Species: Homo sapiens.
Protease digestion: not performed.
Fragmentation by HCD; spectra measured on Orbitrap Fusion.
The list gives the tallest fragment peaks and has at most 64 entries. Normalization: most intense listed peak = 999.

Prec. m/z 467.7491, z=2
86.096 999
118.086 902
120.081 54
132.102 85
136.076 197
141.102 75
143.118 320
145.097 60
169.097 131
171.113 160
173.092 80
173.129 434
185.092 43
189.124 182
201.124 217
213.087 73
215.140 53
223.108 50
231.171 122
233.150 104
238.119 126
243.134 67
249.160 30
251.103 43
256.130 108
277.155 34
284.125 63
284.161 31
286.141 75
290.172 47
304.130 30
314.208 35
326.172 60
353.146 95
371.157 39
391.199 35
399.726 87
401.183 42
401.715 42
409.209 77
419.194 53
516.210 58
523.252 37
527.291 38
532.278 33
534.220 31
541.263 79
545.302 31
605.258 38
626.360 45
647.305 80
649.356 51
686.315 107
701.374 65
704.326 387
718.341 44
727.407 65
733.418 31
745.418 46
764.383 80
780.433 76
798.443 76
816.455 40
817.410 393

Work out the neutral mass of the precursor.
A neutral mass of 933.484 Da follows from (m/z − 1.00728) × 2.

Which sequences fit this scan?
AVDPASYLV, probability 99%

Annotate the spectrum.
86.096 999 immonium L/I
118.086 902 y1
120.081 54 ?
132.102 85 ?
136.076 197 immonium Y
141.102 75 int. PA-CO
143.118 320 a2
145.097 60 ?
169.097 131 int. PA
171.113 160 b2
173.092 80 ?
173.129 434 ?
185.092 43 int. DP-CO
189.124 182 ?
201.124 217 ?
213.087 73 int. DP
215.140 53 ?
223.108 50 int. SY-CO
231.171 122 y2
233.150 104 ?
238.119 126 int. PAS-H2O
243.134 67 ?
249.160 30 int. YL-CO
251.103 43 int. SY
256.130 108 int. PAS
277.155 34 int. YL
284.125 63 int. DPA
284.161 31 ?
286.141 75 b3
290.172 47 ?
304.130 30 ?
314.208 35 ?
326.172 60 ?
353.146 95 ?
371.157 39 int. DPAS
391.199 35 ?
399.726 87 ?
401.183 42 ?
401.715 42 ?
409.209 77 ?
419.194 53 int. PASY
516.210 58 ?
523.252 37 b6-H2O
527.291 38 ?
532.278 33 int. PASYL
534.220 31 ?
541.263 79 b6
545.302 31 ?
605.258 38 ?
626.360 45 ?
647.305 80 ?
649.356 51 y6
686.315 107 b7-H2O
701.374 65 ?
704.326 387 b7
718.341 44 ?
727.407 65 ?
733.418 31 ?
745.418 46 ?
764.383 80 y7
780.433 76 ?
798.443 76 ?
816.455 40 ?
817.410 393 b8

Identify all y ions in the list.
y1, y2, y6 and y7.

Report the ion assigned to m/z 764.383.
The ion y7 gives the peak at m/z 764.383; it corresponds to the last 7 residues (DPASYLV), charge 1+.